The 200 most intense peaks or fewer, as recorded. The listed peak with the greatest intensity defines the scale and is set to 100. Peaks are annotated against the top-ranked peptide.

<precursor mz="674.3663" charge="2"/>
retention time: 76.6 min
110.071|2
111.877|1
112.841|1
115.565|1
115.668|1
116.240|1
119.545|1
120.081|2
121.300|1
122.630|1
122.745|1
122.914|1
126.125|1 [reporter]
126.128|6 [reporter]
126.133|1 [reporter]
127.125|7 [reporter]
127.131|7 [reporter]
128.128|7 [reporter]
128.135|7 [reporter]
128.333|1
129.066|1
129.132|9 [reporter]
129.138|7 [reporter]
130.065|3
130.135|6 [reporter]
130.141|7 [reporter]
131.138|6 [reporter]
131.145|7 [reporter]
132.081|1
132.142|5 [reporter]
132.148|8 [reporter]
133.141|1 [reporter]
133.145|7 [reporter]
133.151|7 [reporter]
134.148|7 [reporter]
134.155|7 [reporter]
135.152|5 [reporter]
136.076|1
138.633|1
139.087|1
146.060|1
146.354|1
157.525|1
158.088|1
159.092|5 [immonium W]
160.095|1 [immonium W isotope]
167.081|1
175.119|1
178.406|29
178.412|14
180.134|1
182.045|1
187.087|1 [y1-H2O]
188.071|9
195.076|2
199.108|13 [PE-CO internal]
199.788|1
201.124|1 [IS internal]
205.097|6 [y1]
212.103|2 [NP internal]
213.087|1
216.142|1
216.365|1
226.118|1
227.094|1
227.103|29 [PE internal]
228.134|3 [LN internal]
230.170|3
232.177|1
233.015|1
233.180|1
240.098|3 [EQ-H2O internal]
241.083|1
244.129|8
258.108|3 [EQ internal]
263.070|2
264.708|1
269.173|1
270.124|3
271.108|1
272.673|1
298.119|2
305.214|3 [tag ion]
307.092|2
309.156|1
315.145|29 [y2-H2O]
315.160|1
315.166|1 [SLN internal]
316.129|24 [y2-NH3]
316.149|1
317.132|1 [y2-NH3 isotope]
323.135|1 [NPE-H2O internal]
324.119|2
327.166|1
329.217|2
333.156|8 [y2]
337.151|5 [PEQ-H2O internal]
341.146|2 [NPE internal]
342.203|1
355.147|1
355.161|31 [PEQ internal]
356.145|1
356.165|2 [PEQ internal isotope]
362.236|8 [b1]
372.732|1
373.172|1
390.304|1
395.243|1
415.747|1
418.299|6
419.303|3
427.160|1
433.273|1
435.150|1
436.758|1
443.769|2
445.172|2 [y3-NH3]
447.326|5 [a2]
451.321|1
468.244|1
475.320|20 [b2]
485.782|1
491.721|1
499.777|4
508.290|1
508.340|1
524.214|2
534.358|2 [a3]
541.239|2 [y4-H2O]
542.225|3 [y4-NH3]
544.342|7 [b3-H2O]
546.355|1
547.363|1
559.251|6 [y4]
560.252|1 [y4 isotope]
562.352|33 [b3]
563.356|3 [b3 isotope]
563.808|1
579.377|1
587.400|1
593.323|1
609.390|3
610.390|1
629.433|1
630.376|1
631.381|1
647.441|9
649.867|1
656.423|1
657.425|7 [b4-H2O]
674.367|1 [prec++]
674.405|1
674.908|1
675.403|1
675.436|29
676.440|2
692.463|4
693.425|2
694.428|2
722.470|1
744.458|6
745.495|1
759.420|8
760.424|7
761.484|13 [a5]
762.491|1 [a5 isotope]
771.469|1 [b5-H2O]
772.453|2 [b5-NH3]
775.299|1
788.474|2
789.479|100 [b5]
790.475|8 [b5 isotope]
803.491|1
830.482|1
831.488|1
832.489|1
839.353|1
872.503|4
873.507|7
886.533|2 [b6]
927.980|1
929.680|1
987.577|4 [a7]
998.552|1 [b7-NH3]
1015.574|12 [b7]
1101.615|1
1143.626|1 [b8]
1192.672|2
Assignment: [TMTpro]-GISLNPEQW - 0.99
Precursor error: +1.9 ppm
Share of listed intensity explained: 67%
Bond coverage: 7 of 8
From protein: Activated RNA polymerase II transcriptional coactivator p15 (SUB1, P53999)
Location: 102-110
Organism: Homo sapiens
Order taken from the database: L4-N5

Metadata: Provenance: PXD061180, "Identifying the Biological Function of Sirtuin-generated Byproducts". The sample is from Homo sapiens. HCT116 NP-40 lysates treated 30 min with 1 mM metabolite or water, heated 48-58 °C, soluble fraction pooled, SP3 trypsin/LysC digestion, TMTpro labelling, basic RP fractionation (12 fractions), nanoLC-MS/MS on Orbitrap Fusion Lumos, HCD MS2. Experimental condition: strain: HCT116; material: cell lysate; extract: soluble fraction after 48-58 °C heat gradient; multiplexed treatments: water control, O-acetyl-ADP-ribose, ADP-ribose, nicotinamide, NAD, AMP (1 mM each). Enzymatic digestion was performed using trypsin. Spectra from Orbitrap Fusion Lumos, fragmentation method HCD.